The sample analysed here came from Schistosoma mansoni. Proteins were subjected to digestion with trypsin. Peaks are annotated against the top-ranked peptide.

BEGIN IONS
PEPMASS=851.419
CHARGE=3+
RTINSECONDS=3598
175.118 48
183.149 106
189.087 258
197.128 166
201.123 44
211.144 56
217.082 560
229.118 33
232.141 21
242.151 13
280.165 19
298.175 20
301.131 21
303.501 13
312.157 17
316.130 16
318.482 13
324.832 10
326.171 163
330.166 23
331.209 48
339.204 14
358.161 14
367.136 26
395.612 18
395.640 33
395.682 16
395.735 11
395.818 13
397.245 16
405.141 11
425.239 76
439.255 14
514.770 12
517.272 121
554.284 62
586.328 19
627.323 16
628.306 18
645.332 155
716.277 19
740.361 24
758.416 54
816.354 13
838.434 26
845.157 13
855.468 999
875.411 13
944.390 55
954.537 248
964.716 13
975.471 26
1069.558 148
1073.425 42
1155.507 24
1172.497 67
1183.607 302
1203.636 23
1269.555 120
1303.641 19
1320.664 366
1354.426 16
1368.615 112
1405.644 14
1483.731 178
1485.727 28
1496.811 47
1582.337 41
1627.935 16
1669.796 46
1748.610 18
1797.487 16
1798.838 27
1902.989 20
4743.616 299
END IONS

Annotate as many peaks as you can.
| m/z | ion |
|---|---|
| 175.118 | y1 +R |
| 232.141 | y2 +G |
| 331.209 | y3 +V |
| 517.272 | y5 +GE |
| 645.332 | y6 +Q |
| 758.416 | y7 +I |
| 855.468 | y8 +P |
| 954.537 | y9 +V |
| 1069.558 | y10 +D |
| 1183.607 | y11 +N |
| 1320.664 | y12 +H |
| 1483.731 | y13 +Y |
| 1669.796 | y14 +W |
| 1798.838 | y15 +E |
| 217.082 | b2 +SE |
| 330.166 | b3 +L |
| 627.323 | y6-H2O |
| 628.306 | y6-NH3 |
| 838.434 | y8-NH3 |
| 1303.641 | y12-NH3 |
| 312.157 | b3-H2O |
| 189.087 | a2 |
| 183.149 | LP-CO internal |
| 197.128 | PV internal |
| 201.123 | VE-CO internal |
| 211.144 | LP internal |
| 229.118 | VE internal |
| 242.151 | IQ internal |
| 301.131 | YH internal |
| 316.130 | EW internal |
| 326.171 | PVE internal |
| 339.204 | PIQ internal |
| 358.161 | EVE internal |
| 367.136 | HND internal |
| 425.239 | PVEV internal |
| 439.255 | ELPV internal |
| 554.284 | PVEVE internal |
| 740.361 | PVEVEW internal |

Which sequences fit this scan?
SELPVEVEWYHNDVPIQGEVGR (near certain)

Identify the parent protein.
Nesprin-1 (A0A5K4FED1), residues 1421 to 1442 (other genes whose proteins hold it: 2).

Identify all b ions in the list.
b2 and b3.

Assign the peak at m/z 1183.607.
m/z 1183.607 represents y11, namely the last 11 residues (NDVPIQGEVGR), charge 1+.

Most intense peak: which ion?
The signal at m/z 855.468 corresponds to y8, namely the last 8 residues (PIQGEVGR), charge 1+.